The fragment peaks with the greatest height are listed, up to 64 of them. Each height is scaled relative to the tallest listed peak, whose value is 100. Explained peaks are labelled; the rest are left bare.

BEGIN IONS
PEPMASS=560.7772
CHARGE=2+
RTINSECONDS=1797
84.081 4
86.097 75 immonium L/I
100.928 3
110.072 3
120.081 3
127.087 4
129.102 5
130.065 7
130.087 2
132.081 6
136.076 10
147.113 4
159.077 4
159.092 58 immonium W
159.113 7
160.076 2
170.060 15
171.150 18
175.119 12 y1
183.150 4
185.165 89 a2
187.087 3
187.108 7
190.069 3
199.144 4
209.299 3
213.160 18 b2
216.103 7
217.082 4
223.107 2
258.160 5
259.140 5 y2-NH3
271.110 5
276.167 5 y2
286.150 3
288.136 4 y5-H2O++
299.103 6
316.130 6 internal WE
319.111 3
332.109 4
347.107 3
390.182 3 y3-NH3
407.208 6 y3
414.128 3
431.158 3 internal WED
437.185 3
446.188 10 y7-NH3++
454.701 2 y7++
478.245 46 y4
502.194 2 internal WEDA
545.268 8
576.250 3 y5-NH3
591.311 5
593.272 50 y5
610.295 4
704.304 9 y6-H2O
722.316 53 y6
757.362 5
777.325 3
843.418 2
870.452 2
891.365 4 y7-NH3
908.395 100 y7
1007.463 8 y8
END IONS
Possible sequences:
* LVWEDAMTR - almost certain, 99%
Mass error: +1.4 ppm | Bond coverage: 8 of 8 | Measured neutral mass: 1119.540 Da | Order not fixed by the main ion series: none

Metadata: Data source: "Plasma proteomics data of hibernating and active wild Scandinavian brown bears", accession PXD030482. Species: Ursus arctos arctos. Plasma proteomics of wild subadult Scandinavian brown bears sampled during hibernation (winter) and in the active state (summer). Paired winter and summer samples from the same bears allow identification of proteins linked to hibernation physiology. Experimental condition: material: blood plasma (EDTA); extract: 50K MWCO filter permeate. Enzyme: trypsin. Instrument and fragmentation method: Q Exactive HF, HCD.